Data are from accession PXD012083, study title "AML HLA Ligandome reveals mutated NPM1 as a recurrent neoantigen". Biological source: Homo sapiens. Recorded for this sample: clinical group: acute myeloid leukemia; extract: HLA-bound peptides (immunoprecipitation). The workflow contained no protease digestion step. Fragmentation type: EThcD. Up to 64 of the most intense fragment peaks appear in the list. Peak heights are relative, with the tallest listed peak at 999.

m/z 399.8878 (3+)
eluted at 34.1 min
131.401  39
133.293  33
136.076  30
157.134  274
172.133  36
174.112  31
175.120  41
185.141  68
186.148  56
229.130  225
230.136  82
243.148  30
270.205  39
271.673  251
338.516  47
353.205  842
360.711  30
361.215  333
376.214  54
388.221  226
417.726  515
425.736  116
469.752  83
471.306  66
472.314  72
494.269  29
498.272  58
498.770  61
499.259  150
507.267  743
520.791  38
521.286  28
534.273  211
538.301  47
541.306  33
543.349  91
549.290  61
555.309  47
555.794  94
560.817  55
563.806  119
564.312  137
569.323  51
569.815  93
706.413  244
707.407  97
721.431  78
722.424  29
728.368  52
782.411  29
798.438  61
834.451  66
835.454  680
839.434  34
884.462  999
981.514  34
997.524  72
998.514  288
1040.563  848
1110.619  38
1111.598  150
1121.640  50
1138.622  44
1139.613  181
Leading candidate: ALYEYARRR - very strong, 99%
PTMs: none | Elemental formula: C53H84N18O14 | Share of listed intensity explained: 76% | Protein: Lipid droplet-regulating VLDL assembly factor AUP1 (AUP1, Q9Y679) | Organism: Homo sapiens | Stretches of unproven order: none
Peaks accounted for: 136.076 Imm-Y, 157.134 a2, 175.120 y1, 271.673 z4 2+, 338.516 y7 3+, 353.205 z5 2+, 361.215 y5 2+, 417.726 z6 2+, 425.736 y6 2+, 471.306 z3, 472.314 z3+H, 494.269 c4, 499.259 z7 2+, 507.267 y7 2+, 520.791 c8 2+, 543.349 z4+H, 555.794 z8 2+, 563.806 y8 2+, 564.312 y8 2+ iso1, 706.413 z5+H, 721.431 y5, 728.368 c6, 834.451 z6, 835.454 z6+H, 884.462 c7, 997.524 z7, 998.514 z7+H, 1040.563 c8, 1111.598 z8+H